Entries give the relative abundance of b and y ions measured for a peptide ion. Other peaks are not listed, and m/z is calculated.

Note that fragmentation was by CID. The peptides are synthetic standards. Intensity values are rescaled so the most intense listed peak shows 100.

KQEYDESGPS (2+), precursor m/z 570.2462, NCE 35
203.10 ... 64 = y2
257.16 ... 10 = b2
260.12 ... 31 = y3
347.16 ... 26 = y4
386.20 ... 21 = b3
440.69 ... 7 = b7++
469.20 ... 5 = b8++
476.20 ... 26 = y5
517.72 ... 74 = b9++
549.27 ... 43 = b4
591.23 ... 24 = y6
664.29 ... 26 = b5
754.29 ... 24 = y7
793.34 ... 55 = b6
880.37 ... 48 = b7
883.33 ... 14 = y8
937.39 ... 100 = b8

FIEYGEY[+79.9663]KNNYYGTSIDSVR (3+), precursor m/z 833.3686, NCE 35
238.63 ... 1 = y4++
261.16 ... 8 = b2
274.19 ... 1 = y2
295.17 ... 1 = y5++
338.68 ... 3 = y6++
361.22 ... 20 = y3
389.21 ... 3 = y7++
390.20 ... 13 = b3
417.72 ... 2 = y8++
476.25 ... 26 = y4
499.25 ... 17 = y9++
553.27 ... 10 = b4
580.78 ... 7 = y10++
589.33 ... 17 = y5
610.29 ... 5 = b5
637.80 ... 6 = y11++
669.77 ... 18 = b10++
676.36 ... 35 = y6
694.83 ... 9 = y12++
739.33 ... 15 = b6
751.31 ... 100 = b11++
758.87 ... 32 = y13++
777.41 ... 28 = y7
861.35 ... 8 = b13++
880.39 ... 25 = y14++
911.87 ... 12 = b14++
944.91 ... 7 = y15++
955.39 ... 14 = b15++
973.42 ... 50 = y16++
982.36 ... 9 = b7
997.49 ... 61 = y9
1011.93 ... 3 = b16++
1054.95 ... 16 = y17++
1069.44 ... 4 = b17++
1110.45 ... 31 = b8
1119.47 ... 34 = y18++
1160.56 ... 7 = y10
1162.49 ... 6 = b19++
1224.50 ... 7 = b9
1274.60 ... 2 = y11
1338.54 ... 4 = b10
1388.64 ... 1 = y12
1501.60 ... 5 = b11
1664.67 ... 2 = b12

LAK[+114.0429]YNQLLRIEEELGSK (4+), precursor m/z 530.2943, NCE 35
185.13 ... 2 = b2
291.17 ... 3 = y3
352.69 ... 3 = b5++
404.25 ... 3 = y4
416.72 ... 15 = b6++
427.27 ... 3 = b3
429.58 ... 4 = y11+++
443.27 ... 1 = b10+++
472.27 ... 3 = y12+++
473.26 ... 16 = b7++
486.28 ... 3 = b11+++
510.28 ... 4 = y13+++
564.64 ... 2 = y14+++
572.31 ... 1 = b13+++
587.33 ... 100 = y10++
590.33 ... 3 = b4
607.85 ... 1 = b9++
643.87 ... 43 = y11++
645.35 ... 35 = y15+++
658.02 ... 2 = b16+++
662.34 ... 3 = y6
664.40 ... 6 = b10++
669.03 ... 9 = y16+++
704.37 ... 3 = b5
707.90 ... 14 = y12++
764.92 ... 1 = y13++
793.44 ... 1 = b12++
832.43 ... 3 = b6
857.96 ... 3 = b13++